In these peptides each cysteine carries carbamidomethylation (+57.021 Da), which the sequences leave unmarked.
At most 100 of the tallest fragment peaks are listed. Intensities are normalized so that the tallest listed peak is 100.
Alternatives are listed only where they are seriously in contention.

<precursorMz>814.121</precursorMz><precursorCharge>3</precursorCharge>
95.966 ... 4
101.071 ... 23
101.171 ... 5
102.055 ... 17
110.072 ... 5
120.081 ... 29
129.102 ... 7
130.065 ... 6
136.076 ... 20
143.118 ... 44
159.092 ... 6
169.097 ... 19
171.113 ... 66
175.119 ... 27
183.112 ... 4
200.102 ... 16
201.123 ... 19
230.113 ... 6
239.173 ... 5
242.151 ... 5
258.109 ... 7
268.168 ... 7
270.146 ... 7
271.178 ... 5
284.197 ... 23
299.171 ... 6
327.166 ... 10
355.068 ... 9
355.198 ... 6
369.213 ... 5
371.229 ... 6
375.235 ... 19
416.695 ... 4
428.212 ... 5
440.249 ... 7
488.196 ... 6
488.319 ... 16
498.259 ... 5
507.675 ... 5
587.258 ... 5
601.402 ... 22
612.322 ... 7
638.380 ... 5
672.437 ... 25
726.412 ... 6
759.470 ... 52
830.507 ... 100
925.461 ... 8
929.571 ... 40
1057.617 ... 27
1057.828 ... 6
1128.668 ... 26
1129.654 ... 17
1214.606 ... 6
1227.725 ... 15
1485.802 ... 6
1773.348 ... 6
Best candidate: AVLSSPAVTEQEVAQVASAILSLR selected as M+1, 85%
Modifications: none
Calculated monoisotopic mass: 2438.3381 Da
Matched intensity: 76%
Bonds covered: 14 of 23
Protein match: Laminin subunit beta-3 (LAMB3, Q13751)
Organism: Homo sapiens
Observed mass: 2439.341 Da (M+1 peak)
Residues the ladder does not order: A1-V2, S5-E12, S22-L23
Fragment ions: y8+ at 830.507, b2+ at 171.113, y7+ at 759.470, a2+ at 143.118, y9+ at 929.571, y1+ at 175.119, y10+ at 1057.617, y11+ at 1128.668, y6+ at 672.437, imm(Q) at 101.071, b3+ at 284.197, y5+ at 601.402, LS internal at 201.123, y3+ at 375.235, PA internal at 169.097, imm(E) at 102.055, y4+ at 488.319, AQ internal at 200.102, y12+ at 1227.725, b5-H2O+ at 440.249, EQ internal at 258.109, VAQ internal at 299.171, b4+ at 371.229, SPAV internal at 355.198, TEQE internal at 488.196, ASA internal at 230.113, y2-NH3+ at 271.178, PAVT internal at 369.213, QEVA internal at 428.212, LS-H2O internal at 183.112

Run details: Sample source (organism): Homo sapiens. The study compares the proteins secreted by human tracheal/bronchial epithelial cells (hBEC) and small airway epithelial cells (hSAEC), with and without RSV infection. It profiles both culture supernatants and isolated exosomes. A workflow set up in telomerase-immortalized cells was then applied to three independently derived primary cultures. Recorded for this sample: material: exosomes. Cleavage enzyme: trypsin. The data were collected using HCD fragmentation.